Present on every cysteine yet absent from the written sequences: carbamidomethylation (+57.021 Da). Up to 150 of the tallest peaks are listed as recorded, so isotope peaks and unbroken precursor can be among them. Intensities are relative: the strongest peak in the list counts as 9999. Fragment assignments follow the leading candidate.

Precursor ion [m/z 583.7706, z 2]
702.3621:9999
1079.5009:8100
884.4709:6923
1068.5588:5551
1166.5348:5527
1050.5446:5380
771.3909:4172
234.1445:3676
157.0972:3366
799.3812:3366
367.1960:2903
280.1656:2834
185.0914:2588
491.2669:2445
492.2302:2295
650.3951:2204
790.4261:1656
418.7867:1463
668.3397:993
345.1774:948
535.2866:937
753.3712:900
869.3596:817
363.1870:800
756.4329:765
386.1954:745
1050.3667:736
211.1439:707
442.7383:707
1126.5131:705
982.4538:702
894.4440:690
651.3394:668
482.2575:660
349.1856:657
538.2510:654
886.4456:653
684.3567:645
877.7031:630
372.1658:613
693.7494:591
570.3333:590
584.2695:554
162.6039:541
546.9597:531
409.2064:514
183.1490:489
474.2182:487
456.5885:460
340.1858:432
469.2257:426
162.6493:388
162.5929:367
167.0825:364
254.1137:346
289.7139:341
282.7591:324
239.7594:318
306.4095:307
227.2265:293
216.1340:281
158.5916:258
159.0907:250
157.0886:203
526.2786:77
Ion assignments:
y2 234.14
y3 363.19
y4 492.23
y6 702.36
y7 869.36
y8 982.45
y9 1079.50
b2 185.09
y2-H2O 216.13
y3-H2O 345.18
y4-H2O 474.22
y6-H2O 684.36
y7-H3PO4 771.39
y7-H3PO4^2 386.20
y8-H3PO4 884.47
y8-H3PO4^2 442.74
y9-H3PO4^2 491.27
b2-H2O 167.08
b3-H2O 280.17
b4-H3PO4 367.20
a2 157.10
prec 1166.53
int PL-CO 183.15
int PL 211.14
int PLE 340.19
int PLEE 469.23
Proposed sequence: SPLS[Phospho]PLEESK
Reliability: 0.99
Modifications: phosphorylation on S4; Elemental formula: C47H80N11O21P; Error: -0.1 ppm; Share of listed intensity explained: 63%; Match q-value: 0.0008; Residues the ladder does not order: P5-L6, S9-K10

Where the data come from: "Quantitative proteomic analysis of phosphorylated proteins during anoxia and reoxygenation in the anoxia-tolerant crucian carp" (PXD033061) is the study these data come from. Sampled organism(s): Carassius carassius. Experimental condition: material: brain; extract: phosphopeptides (TiO2 enrichment). Peptides were produced with trypsin as the protease. Data acquired on Q Exactive.